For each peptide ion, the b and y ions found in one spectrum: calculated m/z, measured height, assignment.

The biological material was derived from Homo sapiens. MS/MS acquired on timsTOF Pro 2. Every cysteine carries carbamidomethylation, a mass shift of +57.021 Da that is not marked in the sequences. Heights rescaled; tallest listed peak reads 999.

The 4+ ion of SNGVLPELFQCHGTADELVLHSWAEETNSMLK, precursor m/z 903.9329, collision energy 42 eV
259.1037 483 b3
358.1721 791 b4
471.2562 516 b5
592.3123 408 y5
697.3515 416 b7
773.3719 999 y13^2
806.3828 575 b15^2
822.4026 633 y7
822.9061 658 y14^2
879.4482 300 y15^2
943.9695 733 y16^2
984.9597 175 b18^2
1022.4823 425 y9
1087.5254 841 y19^2
1328.6101 624 y23^2
1432.6526 333 y12

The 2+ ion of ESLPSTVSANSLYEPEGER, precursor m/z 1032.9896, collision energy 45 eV
330.1660 619 b3
427.2187 380 b4
514.2507 729 b5
587.2784 40 y5
714.3668 40 b7
716.3210 331 y6
801.3989 447 b8
872.4360 225 b9
879.3843 999 y7
986.4789 49 b10
992.4683 203 y8
1073.5110 190 b11
1079.5004 190 y9
1186.5950 124 b12
1193.5433 84 y10
1264.5804 354 y11
1349.6583 248 b13
1351.6124 248 y12

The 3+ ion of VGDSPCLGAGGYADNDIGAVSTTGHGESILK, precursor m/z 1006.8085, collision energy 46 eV
359.1561 410 b4
373.2809 713 y3
456.2089 581 b5
565.2960 465 y11^2
589.3555 681 y5
616.2396 558 b6
646.3770 767 y6
650.3488 333 y13^2
678.8595 658 y14^2
729.3236 472 b7
735.4016 999 y15^2
783.4359 488 y7
786.3451 681 b8
792.9150 720 y16^2
840.4574 449 y8
849.9365 410 y17^2
857.3822 480 b9
914.4036 751 b10
941.5051 573 y9
942.9685 596 y19^2
971.4251 681 b11
1042.5527 387 y10
1053.0109 674 y21^2
1081.5216 960 y22^2
1117.0402 534 y23^2
1129.5848 666 y11
1134.4884 403 b12
1145.5509 263 y24^2
1202.0930 511 y25^2
1320.5525 418 b14
1330.6346 550 y27^2
1356.7118 465 y14
1549.6223 287 b16

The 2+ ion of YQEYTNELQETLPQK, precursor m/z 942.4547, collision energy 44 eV
292.1292 608 b2
372.2242 614 y3
421.1718 320 b3
485.3082 999 y4
584.2351 478 b4
586.3559 391 y5
685.2828 201 b5
715.3985 233 y6
799.3257 320 b6
843.4570 440 y7
928.3683 277 b7
956.5411 353 y8
1041.4524 239 b8
1169.5110 233 b9
1199.6266 201 y10
1298.5536 212 b10
1300.6743 342 y11
1463.7377 228 y12
1512.6853 163 b12
1592.7803 266 y13

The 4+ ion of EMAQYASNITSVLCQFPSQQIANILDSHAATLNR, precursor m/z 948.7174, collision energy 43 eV
261.0904 185 b2
402.2459 299 y3
460.1860 264 b4
503.2936 283 y4
549.2885 347 y10^2
574.3307 274 y5
605.8306 465 y11^2
623.2494 656 b5
645.3679 290 y6
662.8521 153 y12^2
694.2865 388 b6
698.3706 302 y13^2
754.9126 601 y14^2
781.3185 38 b7
782.4268 165 y7
818.9419 210 y15^2
869.4588 340 y8
882.9712 245 y16^2
895.3615 146 b8
926.4872 299 y17^2
975.0136 999 y18^2
984.4857 150 y9
1008.4455 302 b9
1048.5479 353 y19^2
1097.5698 127 y10
1109.4932 188 b10
1112.5771 305 y20^2
1192.5924 264 y21^2
1196.5253 258 b11
1210.6538 232 y11
1249.1344 172 y22^2
1295.5936 156 b12
1324.6968 76 y12
1392.7085 185 y25^2
1395.7339 178 y13
1408.6777 130 b13
1508.8180 99 y14
1568.7084 67 b14

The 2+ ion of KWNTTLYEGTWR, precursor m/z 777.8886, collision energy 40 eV
315.1815 666 b2
361.1983 953 y2
519.2674 592 y4
530.2722 314 b4
631.3198 166 b5
648.3100 999 y5
744.4039 768 b6
811.3734 564 y6
907.4672 444 b7
924.4574 906 y7
1025.5051 796 y8
1036.5098 712 b8
1126.5527 416 y9
1194.5790 620 b10
1240.5957 657 y10

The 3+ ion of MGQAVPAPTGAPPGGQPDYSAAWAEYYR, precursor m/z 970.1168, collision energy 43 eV
388.1649 781 b4
444.2060 84 y6^2
487.2333 943 b5
584.2861 626 b6
630.2882 443 y4
655.3232 753 b7
701.3253 478 y5
746.3306 654 y12^2
752.3760 289 b8
887.4046 401 y6
915.9077 429 y16^2
958.4418 788 y7
964.4341 689 y17^2
981.4822 753 b11
999.9527 725 y18^2
1029.4789 359 y8
1078.5350 176 b12
1116.5109 169 y9
1127.5137 999 y21^2
1211.5586 556 y23^2
1279.5742 359 y10
1417.6892 352 b16
1491.6539 232 y12

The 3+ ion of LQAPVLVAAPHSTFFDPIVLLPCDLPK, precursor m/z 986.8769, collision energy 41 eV
242.1499 718 b2
313.1870 319 b3
622.3923 350 b6
632.8703 674 y11^2
690.3838 406 y12^2
721.4607 768 b7
729.3600 524 y6
790.4352 549 b15^2
792.4978 281 b8
842.4440 150 y7
847.9487 556 b16^2
863.5349 250 b9
896.4750 543 b17^2
953.0171 468 b18^2
955.5281 425 y8
1000.0215 431 y17^2
1002.5513 575 b19^2
1054.5966 119 y9
1059.0934 999 b20^2
1084.0664 293 y19^2
1115.6354 362 b21^2
1119.5850 556 y20^2
1167.6805 437 y10
1169.1193 144 y21^2
1225.6613 737 y22^2
1264.7334 206 y11
1323.7218 656 y24^2
1359.2404 269 y25^2
1432.7947 368 b14